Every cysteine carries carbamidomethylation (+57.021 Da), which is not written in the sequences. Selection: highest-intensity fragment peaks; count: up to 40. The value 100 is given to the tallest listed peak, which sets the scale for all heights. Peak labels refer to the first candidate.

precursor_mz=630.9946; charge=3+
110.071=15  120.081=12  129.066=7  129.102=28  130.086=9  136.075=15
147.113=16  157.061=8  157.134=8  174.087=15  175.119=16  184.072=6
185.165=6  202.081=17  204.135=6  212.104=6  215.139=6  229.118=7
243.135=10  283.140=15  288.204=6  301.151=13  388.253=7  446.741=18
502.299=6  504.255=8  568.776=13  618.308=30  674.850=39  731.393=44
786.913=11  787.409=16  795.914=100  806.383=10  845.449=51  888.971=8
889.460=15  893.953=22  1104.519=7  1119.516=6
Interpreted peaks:
  175.119 y1 +R
  446.741 y7(2+)
  504.255 y8(2+) +D
  568.776 y9(2+) +E
  618.308 y10(2+) +V
  674.850 y11(2+) +L
  731.393 y12(2+) +L
  795.914 y13(2+) +E
  845.449 y14(2+) +V
  888.971 y15(2+) +S
  202.081 b2 +NS
  301.151 b3 +V
  1119.516 y9-NH3
  786.913 y13-H2O(2+)
  787.409 y13-NH3(2+)
  184.072 b2-H2O
  283.140 b3-H2O
  174.087 a2
  215.139 internal EL-CO
  229.118 internal VE
  243.135 internal EL
  136.075 imm. Y
Ranked matches:
1. NSVELLVEDRGNQVYR (prob. 99%)
Modifications: none
Explained intensity: 71%
Backbone bonds with an ion: 10 of 15
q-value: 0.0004
Protein match: Filamin-B (Flnb, Q80X90)
Neutral mass: 1889.962 Da
Order taken from the database: R10-Y15

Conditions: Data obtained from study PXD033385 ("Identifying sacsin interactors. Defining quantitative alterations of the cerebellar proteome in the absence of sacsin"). Organisms in this study: Homo sapiens and Mus musculus. Conditions of this sample: strain: C57BL/6; material: cerebellum; genotype: Sacs knockout; extract: whole tissue lysate (8 M urea); method: Orbitrap Exploris 480. Digested with trypsin. Fragmentation = HCD.